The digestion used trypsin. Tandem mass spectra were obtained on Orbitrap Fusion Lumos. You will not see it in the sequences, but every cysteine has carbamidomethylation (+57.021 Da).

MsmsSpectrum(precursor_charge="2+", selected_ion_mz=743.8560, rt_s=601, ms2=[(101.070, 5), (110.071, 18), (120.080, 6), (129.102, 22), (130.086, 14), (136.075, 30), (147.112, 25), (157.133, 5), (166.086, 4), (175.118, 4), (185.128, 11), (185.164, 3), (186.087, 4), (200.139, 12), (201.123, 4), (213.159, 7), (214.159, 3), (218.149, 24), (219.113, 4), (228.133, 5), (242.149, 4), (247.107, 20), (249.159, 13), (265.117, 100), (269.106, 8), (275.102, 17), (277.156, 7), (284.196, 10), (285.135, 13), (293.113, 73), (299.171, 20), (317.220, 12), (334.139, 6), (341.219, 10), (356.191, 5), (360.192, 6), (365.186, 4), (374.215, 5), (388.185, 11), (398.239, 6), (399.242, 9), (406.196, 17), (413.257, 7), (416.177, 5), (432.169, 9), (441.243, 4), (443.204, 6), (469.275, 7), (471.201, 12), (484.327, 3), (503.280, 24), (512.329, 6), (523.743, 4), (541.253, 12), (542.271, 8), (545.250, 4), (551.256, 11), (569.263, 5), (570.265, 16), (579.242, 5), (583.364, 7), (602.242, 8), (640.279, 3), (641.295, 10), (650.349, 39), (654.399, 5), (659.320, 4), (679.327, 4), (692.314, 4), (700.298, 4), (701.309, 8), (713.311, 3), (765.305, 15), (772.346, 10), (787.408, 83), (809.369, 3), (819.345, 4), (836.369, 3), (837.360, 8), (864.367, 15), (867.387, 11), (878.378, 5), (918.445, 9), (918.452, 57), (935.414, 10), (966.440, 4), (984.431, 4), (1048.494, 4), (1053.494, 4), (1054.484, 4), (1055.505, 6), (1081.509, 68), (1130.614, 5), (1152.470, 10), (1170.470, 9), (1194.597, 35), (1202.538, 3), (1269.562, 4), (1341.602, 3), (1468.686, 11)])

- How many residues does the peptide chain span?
  12 residues.

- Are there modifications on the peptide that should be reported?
  Nope.

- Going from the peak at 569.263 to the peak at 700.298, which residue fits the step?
  The step is 131.035; methionine (M) has residue mass 131.040 and matches it.

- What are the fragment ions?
  y1 +K = 147.112, y2 +A = 218.149, y3 +V = 317.220, y5 +GE = 503.280, y6 +F = 650.349, y7 +H = 787.408, y8 +M = 918.452, y9 +Y = 1081.509, y9 2+ = 541.253, y10 +I = 1194.597, y11 2+ +Y = 679.327, b2 +EY = 293.113, b3 +I = 406.196, b4 +Y = 569.263, b5 +M = 700.298, b6 +H = 837.360, b7 +F = 984.431, b10 +GEV = 1269.562, y1-H2O = 129.102, y1-NH3 = 130.086, y2-H2O = 200.139, y2-NH3 = 201.123, b2-H2O = 275.102, b3-H2O = 388.185, b4-H2O = 551.256, b6-H2O = 819.345, b9-H2O = 1152.470, a2 = 265.117, a6 = 809.369, internal-YI-CO = 249.159, internal-MH = 269.106, internal-YI = 277.156, internal-HF = 285.135, internal-FGE = 334.139, internal-MHF = 416.177, internal-YMH = 432.169, internal-HFGE = 471.201, internal-IYMH = 545.250, imm(H) = 110.071, imm(F) = 120.080, imm(Y) = 136.075

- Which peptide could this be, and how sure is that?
  EYIYMHFGEVAK, 0.99